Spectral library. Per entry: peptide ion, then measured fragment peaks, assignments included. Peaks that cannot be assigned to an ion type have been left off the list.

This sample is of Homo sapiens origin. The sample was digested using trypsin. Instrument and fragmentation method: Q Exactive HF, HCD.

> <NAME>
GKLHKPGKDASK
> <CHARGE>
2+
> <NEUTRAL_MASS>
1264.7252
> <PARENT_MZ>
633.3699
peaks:
129.10;20 (y1-H2O),147.11;3 (y1)
186.12;16 (b2),234.15;11 (y2)
251.15;5 (int(LH)),266.16;24 (int(HK))
281.20;19 (b3-H2O),299.21;11 (b3)
305.18;13 (y3),379.25;4 (int(KLH))
408.27;18 (a4),420.21;5 (y4)
436.27;39 (b4),484.27;18 (y9++)
540.81;22 (y10++),556.27;3 (int(PGKDAS))
560.32;18 (b11++),564.36;37 (b5)
624.36;45 (precursor-H2O++),684.37;12 (y7-H2O)
702.38;100 (y7),830.47;36 (y8)
961.56;10 (b9),967.52;31 (y9)
1032.59;4 (b10),1080.60;4 (y10)
How sure: very high

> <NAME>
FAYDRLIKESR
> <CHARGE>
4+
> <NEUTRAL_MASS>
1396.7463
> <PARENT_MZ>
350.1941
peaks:
120.08;100 (immonium F),136.08;24 (immonium Y)
175.12;6 (y1),191.12;8 (a2)
219.11;2 (b2),251.63;3 (y4-NH3++)
260.15;2 (y4++),262.15;20 (y2)
301.19;2 (y7+++),373.18;4 (y3-H2O)
391.19;19 (y3),393.89;12 (y9+++)
417.57;13 (y10+++),435.20;4 (int(YDR))
451.29;8 (y7++),500.29;5 (y8-NH3++)
506.24;6 (int(AYDR)),508.80;29 (y8++)
519.29;21 (y4),581.82;6 (y9-NH3++)
590.33;29 (y9++)
How sure: very high

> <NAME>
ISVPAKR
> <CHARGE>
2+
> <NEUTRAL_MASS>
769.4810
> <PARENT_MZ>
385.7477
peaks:
158.09;3 (y1-NH3),173.13;12 (a2)
175.12;52 (y1),183.11;8 (b2-H2O)
201.12;16 (b2),236.16;16 (y4++)
282.18;7 (b3-H2O),285.69;7 (y5++)
357.23;7 (y3-NH3),374.25;7 (y3)
471.30;100 (y4),570.37;21 (y5)
657.40;42 (y6)
How sure: very high

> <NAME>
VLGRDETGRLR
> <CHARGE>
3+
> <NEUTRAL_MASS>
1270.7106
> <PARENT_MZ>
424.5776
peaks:
158.09;8 (y1-NH3),175.12;35 (y1)
185.17;42 (a2),213.16;6 (b2)
288.20;9 (y2),301.69;54 (y5++)
357.21;12 (y6-H2O++),366.21;61 (y6++)
391.56;27 (y10+++),418.57;20 (precursor-H2O+++)
521.77;99 (y9-NH3++),530.29;21 (y9++)
541.31;32 (b5),578.32;100 (y10-NH3++)
586.83;23 (y10++),642.35;8 (a6)
670.36;11 (b6)
How sure: very high